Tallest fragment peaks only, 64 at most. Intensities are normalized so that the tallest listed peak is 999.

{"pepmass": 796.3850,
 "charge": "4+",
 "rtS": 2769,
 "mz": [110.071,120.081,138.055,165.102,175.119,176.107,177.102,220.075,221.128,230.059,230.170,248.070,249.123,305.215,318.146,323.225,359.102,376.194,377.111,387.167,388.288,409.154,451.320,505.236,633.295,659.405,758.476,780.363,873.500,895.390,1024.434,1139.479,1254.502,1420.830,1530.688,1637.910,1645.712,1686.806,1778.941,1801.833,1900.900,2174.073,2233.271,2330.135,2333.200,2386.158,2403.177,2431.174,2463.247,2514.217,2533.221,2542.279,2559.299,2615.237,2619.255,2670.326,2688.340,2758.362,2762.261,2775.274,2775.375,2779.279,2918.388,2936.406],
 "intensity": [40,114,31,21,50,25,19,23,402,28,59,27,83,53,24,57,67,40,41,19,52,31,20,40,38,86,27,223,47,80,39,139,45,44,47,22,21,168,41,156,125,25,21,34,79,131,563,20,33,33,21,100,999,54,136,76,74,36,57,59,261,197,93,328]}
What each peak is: {"y1 +R": 175.119, "y3 +SN": 376.194, "y4 +E": 505.236, "y5 +Q": 633.295, "y6 +F": 780.363, "y7 +D": 895.390, "y8 +E": 1024.434, "b2 +TF": 249.123, "b3 +C(cam)": 409.154, "b15": 2403.177, "y17-NH3": 2670.326, "b16-NH3": 2533.221, "a2": 221.128, "internal C(cam)SE-H2O": 359.102, "internal C(cam)SE": 377.111, "internal PEK(tmtpro)": 659.405, "internal PEK(tmtpro)V": 758.476, "internal PEK(tmtpro)VD": 873.500, "imm. F": 120.081, "intact tag": 305.215}
Possible identities:
1) TFC(cam)SEPEK(tmtpro)VDK(tmtpro)DNEDFQESNR, very likely, 90%
Modifications: carbamidomethylation on C3, a TMTpro tag on K8 and a TMTpro tag on K11
Monoisotopic mass: 3181.5119 Da
Precursor mass error: -0.3 ppm
Backbone bonds with an ion: 9 of 20
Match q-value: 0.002
Protein: Ceruloplasmin (Cp, P13635)
Species: Rattus norvegicus
Measured neutral mass: 3181.511 Da
Residues whose order the peaks leave open: T1-F2, S4-N13, S19-N20

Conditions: Sample organism: Rattus norvegicus. Sample conditions: material: hippocampus; time: young adult (8 weeks old at start); tmt mix: ethanol gavage and water gavage rats; fraction: 9. Peptides were generated by digestion with trypsin. Instrument | Q Exactive HF.